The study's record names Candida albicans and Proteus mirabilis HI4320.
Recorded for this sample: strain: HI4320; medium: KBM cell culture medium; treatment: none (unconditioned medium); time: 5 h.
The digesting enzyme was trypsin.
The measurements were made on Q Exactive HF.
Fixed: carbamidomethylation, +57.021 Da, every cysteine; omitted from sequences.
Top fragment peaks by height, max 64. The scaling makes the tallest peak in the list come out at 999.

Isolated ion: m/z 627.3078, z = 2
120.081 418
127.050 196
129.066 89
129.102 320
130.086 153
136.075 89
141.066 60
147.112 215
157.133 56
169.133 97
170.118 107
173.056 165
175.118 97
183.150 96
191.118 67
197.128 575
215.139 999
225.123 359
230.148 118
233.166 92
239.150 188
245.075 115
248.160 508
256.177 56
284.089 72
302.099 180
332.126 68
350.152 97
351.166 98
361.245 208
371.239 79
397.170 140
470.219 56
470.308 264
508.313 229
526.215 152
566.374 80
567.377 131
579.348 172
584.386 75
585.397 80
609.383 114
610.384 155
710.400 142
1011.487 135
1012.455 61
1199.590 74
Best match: ELGDEMAFLTK (confidence 0.99)
Modified residues: none | Calculated mass: 1252.6009 Da | Precursor mass error: +0.1 ppm | Intensity explained: 61% | Protein: Inosine/xanthosine triphosphatase (PMI3715, B4EY51) | Taxon: Proteus mirabilis | Measured neutral mass: 1252.601 Da
Ions assigned:
m/z 120.08: imm(F)
m/z 129.10: y1-H2O
m/z 130.09: y1-NH3
m/z 147.11: y1
m/z 173.06: int(GD)
m/z 215.14: a2
m/z 225.12: b2-H2O
m/z 230.15: y2-H2O
m/z 245.08: int(DE)
m/z 248.16: y2
m/z 284.09: int(GDE-H2O)
m/z 302.10: int(GDE)
m/z 332.13: int(EMA)
m/z 350.15: int(MAF)
m/z 361.25: y3
m/z 397.17: b4-H2O
m/z 508.31: y4
m/z 526.22: b5-H2O
m/z 579.35: y5
m/z 710.40: y6
m/z 1011.49: y9